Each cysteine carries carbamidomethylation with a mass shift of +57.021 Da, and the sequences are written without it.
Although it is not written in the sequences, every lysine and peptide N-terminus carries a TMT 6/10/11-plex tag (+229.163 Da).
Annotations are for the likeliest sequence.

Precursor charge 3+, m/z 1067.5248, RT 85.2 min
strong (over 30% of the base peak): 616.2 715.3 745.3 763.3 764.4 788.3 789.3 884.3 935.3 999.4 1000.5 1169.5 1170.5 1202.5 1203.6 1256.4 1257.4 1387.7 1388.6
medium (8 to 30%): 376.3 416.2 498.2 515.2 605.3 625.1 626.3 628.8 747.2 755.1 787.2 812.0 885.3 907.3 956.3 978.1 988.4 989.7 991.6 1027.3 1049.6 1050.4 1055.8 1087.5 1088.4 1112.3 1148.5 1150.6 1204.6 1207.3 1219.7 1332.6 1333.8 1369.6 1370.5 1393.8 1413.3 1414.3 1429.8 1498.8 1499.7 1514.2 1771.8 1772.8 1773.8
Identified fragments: 416.2 b_1, 498.2 y_4, 515.2 b_2, 605.3 y_15^3, 616.2 b_3, 626.3 y_5, 628.8 y_11^2, 745.3 b_4-18, 755.1 y_6, 763.3 b_4, 764.4 b_4 13C, 884.3 y_7, 885.3 y_7 13C, 907.3 y_15^2, 988.4 b_6, 999.4 y_8, 1087.5 b_7, 1088.4 b_7 13C, 1169.5 y_10, 1170.5 y_10 13C, 1202.5 b_8, 1203.6 b_8 13C, 1219.7 y_21^2, 1256.4 y_11, 1257.4 y_11 13C, 1369.6 y_12 or b_10-18, 1370.5 b_10-17, 1387.7 b_10, 1388.6 b_10 13C, 1498.8 y_13, 1514.2 b_24^2
Top hit: WVTFPQVDGQWEELSGLDEEQHSVR
How sure: near certain
Formula: C140[13C]4H211N36[15N]O46
Precursor error: +3.5 ppm
Intensity explained: 53%
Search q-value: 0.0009
Taxon: Homo sapiens
Residues whose order the peaks leave open: P5-Q6, G9-Q10, W11-E12, E13-L14, G16-L17, H22-V24

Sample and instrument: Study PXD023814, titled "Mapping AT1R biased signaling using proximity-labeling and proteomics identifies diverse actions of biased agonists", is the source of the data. The sample analysed here came from Homo sapiens. Sample conditions: material: cells (streptavidin-enriched proximity-labeled proteins); genotype: doxycycline-inducible AT1R-APEX overexpression; extract: biotin-streptavidin enrichment; method: TMT multiplexed labeling, Orbitrap. The sample was digested using trypsin. The peptide ions were fragmented by CID. The fragment scans are low resolution (about ±0.5 m/z).